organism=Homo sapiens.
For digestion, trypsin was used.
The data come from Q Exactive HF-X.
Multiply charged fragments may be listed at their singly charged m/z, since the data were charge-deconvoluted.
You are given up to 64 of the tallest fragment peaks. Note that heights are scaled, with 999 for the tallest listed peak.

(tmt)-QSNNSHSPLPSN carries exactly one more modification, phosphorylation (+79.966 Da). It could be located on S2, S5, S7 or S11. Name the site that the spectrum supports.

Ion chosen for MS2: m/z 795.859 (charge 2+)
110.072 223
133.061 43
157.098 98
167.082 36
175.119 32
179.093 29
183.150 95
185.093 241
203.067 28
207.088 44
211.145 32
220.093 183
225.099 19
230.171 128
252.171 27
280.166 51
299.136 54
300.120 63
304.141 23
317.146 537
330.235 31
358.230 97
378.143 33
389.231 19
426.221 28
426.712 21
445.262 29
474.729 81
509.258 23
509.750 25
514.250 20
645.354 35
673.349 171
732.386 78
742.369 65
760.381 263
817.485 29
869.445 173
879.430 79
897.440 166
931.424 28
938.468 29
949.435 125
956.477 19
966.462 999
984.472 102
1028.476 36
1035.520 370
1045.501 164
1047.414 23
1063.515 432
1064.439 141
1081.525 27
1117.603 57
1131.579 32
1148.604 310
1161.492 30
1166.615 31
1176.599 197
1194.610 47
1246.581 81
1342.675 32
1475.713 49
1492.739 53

S7 accounts for b5 at 760.381 and b6 at 897.440, which S5 cannot do. Checked against y2 at 220.093, y3 at 317.146 and b7 at 1064.439: S7 fits, no fit for S11. ion(s): b4 at 673.349, b5 at 760.381 and b6 at 897.440 | fits: S7 | does not fit: S2. The residue carrying it is S7: (tmt)-QSNNSHS(ph)PLPSN.

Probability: 98%
Assigned peaks: 133.06: y1, 220.09: y2, 317.15: y3, 358.23: b1, 445.26: b2, 673.35: b4, 760.38: b5, 897.44: b6, 1064.44: b7, 1161.49: b8, 203.07: y2-NH3, 299.14: y3-H2O, 300.12: y3-NH3, 742.37: b5-H2O, 879.43: b6-H2O, 966.46: b7-H3PO4, 1047.41: b7-NH3, 1063.52: b8-H3PO4, 1176.60: b9-H3PO4, 330.24: a1, 645.35: a4, 732.39: a5, 869.45: a6, 157.10: internal PS-CO, 167.08: internal PS-H2O, 183.15: internal PL-CO, 185.09: internal PS, 207.09: internal SH-H2O, 211.15: internal PL, 225.10: internal SH, 378.14: internal S(ph)PL, 110.07: immonium H, 230.17: cleaved tag